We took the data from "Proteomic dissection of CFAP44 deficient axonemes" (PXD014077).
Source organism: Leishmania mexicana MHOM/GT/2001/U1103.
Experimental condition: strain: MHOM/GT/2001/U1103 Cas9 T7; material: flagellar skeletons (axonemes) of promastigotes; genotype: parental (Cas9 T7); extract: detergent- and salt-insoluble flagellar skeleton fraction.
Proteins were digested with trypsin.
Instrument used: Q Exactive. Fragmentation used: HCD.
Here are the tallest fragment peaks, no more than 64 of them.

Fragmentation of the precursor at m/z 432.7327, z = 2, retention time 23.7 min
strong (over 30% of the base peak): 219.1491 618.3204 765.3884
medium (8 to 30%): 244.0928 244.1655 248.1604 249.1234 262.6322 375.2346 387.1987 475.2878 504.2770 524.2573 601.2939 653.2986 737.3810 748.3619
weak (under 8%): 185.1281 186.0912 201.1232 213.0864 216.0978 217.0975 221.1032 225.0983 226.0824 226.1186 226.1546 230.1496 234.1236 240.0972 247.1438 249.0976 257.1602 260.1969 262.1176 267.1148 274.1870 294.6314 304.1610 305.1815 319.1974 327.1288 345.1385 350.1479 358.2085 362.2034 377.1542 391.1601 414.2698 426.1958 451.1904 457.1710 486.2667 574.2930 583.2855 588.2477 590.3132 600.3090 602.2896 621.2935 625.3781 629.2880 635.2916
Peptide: VFNETVR
How sure: high, 99%
Bond coverage: 5 of 6 | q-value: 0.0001 | Protein match: Uncharacterized protein (LMXM_29_3450, E9B1C1) | Neutral mass: 863.451 Da | Stretches of unproven order: V6-R7
Marked peaks: 618.32 [y5], 765.39 [y6], 219.15 [a2], 601.29 [y5-17], 375.23 [y3], 504.28 [y4], 244.09 [NE internal], 748.36 [y6-17], 327.13 [NET-18 internal], 201.12 [TV internal], 257.16 [y2-17], 247.14 [b2], 274.19 [y2], 358.21 [y3-17], 486.27 [y4-18], 262.12 [FN internal], 345.14 [NET internal], 600.31 [y5-18], 226.08 [NE-18 internal], 216.10 [NE-28 internal], 391.16 [FNE internal], 234.12 [FN-28 internal]